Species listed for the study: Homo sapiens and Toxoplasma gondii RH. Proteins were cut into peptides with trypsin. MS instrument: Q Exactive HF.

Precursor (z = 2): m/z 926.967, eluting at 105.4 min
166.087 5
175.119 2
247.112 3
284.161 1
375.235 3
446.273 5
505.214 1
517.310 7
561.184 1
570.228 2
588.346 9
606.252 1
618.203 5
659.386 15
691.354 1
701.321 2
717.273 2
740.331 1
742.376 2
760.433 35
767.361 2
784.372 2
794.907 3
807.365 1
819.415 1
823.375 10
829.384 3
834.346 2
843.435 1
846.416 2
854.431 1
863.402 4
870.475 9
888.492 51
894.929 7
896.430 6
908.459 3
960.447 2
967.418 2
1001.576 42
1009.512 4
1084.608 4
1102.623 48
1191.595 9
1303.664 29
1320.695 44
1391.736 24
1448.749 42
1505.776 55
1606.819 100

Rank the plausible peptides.
VM(ox)TGGAW(diox)TLQTAAAATVR
Estimated confidence: fairly high
Alternatives: none in contention

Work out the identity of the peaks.
y16: 1606.819
y15: 1505.776
y9: 888.492
y11: 1102.623
y12: 1320.695
y10: 1001.576
y14: 1448.749
y8: 760.433
y12-NH3: 1303.664
y13: 1391.736
y7: 659.386
y9-H2O: 870.475
y6: 588.346
y5: 517.310
y4: 446.273
y11-H2O: 1084.608
y16-H2O 2+: 794.907
b2: 247.112
y3: 375.235
y1: 175.119
b8-H2O: 834.346
b3-CH4SO: 284.161

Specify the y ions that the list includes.
y1, y3, y4, y5, y6, y7, y8, y9, y10, y11, y12, y13, y14, y15 and y16.

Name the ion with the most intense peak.
Assignment for m/z 1606.819: y16, i.e. the last 16 residues (TGGAWTLQTAAAATVR), charge 1+.